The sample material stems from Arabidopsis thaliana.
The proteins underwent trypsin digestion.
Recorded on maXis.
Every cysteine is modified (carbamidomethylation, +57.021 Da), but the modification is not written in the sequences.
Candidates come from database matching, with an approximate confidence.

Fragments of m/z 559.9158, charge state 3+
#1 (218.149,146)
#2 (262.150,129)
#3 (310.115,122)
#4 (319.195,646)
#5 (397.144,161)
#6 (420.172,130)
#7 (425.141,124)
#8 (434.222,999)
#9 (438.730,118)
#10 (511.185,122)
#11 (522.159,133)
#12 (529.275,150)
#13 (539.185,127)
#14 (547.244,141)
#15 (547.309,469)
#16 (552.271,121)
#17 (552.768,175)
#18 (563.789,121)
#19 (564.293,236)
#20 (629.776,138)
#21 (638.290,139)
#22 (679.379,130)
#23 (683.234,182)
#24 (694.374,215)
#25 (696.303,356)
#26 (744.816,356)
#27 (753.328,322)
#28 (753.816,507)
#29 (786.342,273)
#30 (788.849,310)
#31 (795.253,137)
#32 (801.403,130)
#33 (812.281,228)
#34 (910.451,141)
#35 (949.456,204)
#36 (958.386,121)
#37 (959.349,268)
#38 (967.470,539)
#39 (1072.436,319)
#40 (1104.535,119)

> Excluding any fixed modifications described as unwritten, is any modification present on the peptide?
Yes. Present: deamidation on N13.

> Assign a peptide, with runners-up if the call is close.
TANDGDHGSEFLN(deam)TAK - firm

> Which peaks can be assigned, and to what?
y2 at 218.15 | internal-GDH at 310.12 | y3 at 319.20 | internal-DHGS at 397.14 | internal-DGDH at 425.14 | y4 at 434.22 | y5 at 547.31 | y10^2 at 552.77 | y6 at 694.37 | y13^2 at 696.30 | y14-NH3^2 at 744.82 | y14^2 at 753.33 | y15^2 at 788.85 | y8 at 910.45 | y9-H2O at 949.46 | y9 at 967.47 | y10 at 1104.54

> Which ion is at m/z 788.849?
At m/z 788.849: y15^2, corresponding to the last 15 residues (ANDGDHGSEFLNTAK), charge 2+.

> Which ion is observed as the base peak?
That peak, m/z 434.222, is y4: the last 4 residues (NTAK), charge 1+.

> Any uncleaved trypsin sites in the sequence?
None were missed.

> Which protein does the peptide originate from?
Kinetochore-associated protein KNL-2 homolog (KNL2, F4KCE9), residues 207 to 222; number of other genes with the same peptide: 4.